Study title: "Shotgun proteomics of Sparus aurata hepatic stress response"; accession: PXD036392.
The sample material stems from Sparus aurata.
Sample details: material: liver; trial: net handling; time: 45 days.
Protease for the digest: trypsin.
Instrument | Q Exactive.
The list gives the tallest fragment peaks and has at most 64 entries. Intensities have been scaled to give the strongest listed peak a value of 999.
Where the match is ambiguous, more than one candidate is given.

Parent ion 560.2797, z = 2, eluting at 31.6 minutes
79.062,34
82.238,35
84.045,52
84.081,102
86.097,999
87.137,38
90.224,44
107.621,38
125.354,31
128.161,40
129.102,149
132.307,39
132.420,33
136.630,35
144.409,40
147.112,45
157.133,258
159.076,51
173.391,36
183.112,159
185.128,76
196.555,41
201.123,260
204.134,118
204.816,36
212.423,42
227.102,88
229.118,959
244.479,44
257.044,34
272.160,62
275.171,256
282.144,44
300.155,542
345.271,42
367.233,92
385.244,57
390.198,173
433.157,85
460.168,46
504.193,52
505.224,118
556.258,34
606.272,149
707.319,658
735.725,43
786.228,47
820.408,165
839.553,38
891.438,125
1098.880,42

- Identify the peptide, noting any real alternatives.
  LDAITTDDAGK - very strong

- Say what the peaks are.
    84.081 imm(K-NH3)
  86.097 imm(L/I)
  129.102 y1-H2O
  147.112 y1
  157.133 AI-CO internal
  185.128 AI internal
  201.123 a2
  204.134 y2
  229.118 b2
  272.160 a3
  275.171 y3
  282.144 b3-H2O
  300.155 b3
  390.198 y4
  433.157 TTDD internal
  505.224 y5
  606.272 y6
  707.319 y7
  820.408 y8
  891.438 y9

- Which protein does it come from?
  Hemopexin (hpxb, A0A671UCQ0), residues 251 to 261.